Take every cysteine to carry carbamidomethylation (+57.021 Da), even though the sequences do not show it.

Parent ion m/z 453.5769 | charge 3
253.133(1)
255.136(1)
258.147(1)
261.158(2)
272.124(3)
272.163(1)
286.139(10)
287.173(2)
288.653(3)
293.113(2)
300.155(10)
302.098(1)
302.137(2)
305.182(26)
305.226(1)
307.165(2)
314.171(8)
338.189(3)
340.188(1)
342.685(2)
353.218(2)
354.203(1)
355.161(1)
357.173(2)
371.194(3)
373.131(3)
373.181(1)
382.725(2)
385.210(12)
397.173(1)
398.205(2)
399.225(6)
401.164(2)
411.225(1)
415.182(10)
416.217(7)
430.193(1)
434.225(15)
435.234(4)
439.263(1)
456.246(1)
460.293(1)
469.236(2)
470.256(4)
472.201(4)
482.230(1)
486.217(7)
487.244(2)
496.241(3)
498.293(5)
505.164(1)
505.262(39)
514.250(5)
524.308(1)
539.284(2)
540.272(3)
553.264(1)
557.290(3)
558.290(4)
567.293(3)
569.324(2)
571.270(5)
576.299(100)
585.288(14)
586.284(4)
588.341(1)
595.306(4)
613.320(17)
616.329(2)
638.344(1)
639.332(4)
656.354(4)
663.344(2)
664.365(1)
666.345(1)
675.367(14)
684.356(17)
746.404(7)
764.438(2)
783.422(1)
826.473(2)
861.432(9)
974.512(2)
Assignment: VVDALDAVAAETGK
Match probability: 99%
PTMs: none
Molecular formula: C58H99N15O22
Monoisotopic mass: 1357.7089 Da
Intensity explained: 73%
Backbone bonds with an ion: 9 of 13
Protein match: Oxidoreductase, aldo/keto reductase family (MXAN_7043, Q1CWR7)
Protein positions: 258-271
Protein's organism: Myxococcus xanthus
Peak annotations:
y6	576.299
y5	505.262
y3	305.182
b7	684.356
b6	613.320
y4	434.225
y7	675.367
b4	385.210
DAL internal	300.155
VDA internal	286.139
DALD internal	415.182
y9	861.432
b3	314.171
y4-H2O	416.217
y8	746.404
VDAL internal	399.225
b5	498.293
y6-H2O	558.290
b6-H2O	595.306
y6++	288.653
ALDA internal	371.194
AAE internal	272.124
y7++	338.189
y3-H2O	287.173
y10	974.512
AET internal	302.137
b7-H2O	666.345
b8	783.422
y5++	253.133

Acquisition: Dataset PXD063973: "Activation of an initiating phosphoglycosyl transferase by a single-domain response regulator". Organism: Myxococcus xanthus DK 1622. Conditions of this sample: strain: DK1622 background; material: cells. Proteins were cut into peptides with trypsin. Which instrument and fragmentation? Orbitrap Exploris 480 and HCD.